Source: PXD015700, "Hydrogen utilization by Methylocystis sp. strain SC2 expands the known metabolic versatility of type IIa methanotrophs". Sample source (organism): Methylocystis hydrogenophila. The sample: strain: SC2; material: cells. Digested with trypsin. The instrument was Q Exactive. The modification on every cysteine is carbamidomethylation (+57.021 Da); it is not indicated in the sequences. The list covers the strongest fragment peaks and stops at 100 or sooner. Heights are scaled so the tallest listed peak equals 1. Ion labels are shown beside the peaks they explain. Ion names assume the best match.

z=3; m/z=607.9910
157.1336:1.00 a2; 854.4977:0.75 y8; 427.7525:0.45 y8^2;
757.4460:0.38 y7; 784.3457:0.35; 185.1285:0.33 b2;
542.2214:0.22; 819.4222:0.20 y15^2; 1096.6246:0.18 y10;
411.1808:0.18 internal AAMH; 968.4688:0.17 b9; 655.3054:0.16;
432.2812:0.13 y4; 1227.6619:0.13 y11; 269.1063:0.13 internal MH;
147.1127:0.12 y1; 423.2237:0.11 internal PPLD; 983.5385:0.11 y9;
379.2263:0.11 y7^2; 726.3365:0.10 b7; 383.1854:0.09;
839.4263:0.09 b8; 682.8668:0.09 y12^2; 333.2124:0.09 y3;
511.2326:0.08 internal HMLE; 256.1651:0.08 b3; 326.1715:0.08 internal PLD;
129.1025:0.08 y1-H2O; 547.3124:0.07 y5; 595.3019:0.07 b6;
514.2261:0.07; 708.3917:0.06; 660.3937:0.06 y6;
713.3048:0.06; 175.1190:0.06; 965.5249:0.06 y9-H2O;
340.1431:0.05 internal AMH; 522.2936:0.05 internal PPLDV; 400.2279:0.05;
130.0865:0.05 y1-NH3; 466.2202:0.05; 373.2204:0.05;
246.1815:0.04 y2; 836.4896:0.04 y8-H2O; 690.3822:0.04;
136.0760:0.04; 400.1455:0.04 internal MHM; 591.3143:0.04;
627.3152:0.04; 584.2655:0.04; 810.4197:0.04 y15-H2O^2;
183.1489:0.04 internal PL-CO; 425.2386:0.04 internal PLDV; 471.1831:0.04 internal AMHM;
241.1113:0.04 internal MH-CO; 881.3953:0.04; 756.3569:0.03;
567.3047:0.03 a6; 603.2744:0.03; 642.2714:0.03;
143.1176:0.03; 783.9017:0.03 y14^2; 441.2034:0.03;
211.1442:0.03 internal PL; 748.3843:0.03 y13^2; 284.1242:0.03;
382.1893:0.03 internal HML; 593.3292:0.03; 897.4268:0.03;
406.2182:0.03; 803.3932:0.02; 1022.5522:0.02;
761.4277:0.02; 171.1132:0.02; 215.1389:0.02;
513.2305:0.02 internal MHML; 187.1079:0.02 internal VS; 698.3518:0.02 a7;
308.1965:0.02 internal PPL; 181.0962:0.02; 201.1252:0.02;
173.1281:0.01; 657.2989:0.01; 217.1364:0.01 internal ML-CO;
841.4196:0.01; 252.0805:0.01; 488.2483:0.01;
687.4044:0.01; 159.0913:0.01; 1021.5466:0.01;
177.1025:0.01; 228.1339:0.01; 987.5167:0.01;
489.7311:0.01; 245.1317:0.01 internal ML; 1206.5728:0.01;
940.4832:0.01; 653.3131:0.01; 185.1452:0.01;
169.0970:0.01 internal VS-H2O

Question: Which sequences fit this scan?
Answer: AIAAMHMLEPPLDVSVK, high

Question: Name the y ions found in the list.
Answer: y1, y2, y3, y4, y5, y6, y7, y8, y9, y10, y11, y12, y13, y14 and y15.

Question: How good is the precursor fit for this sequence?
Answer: Against the calculated m/z of 607.9916, the error is -0.9 ppm.

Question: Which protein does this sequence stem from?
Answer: Methyltransferase domain-containing protein (F7D13_12660, A0ABX6EL40, Methylocystis rosea), residues 180 to 196 (other genes whose proteins hold it: 1).

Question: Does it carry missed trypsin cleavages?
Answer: Zero.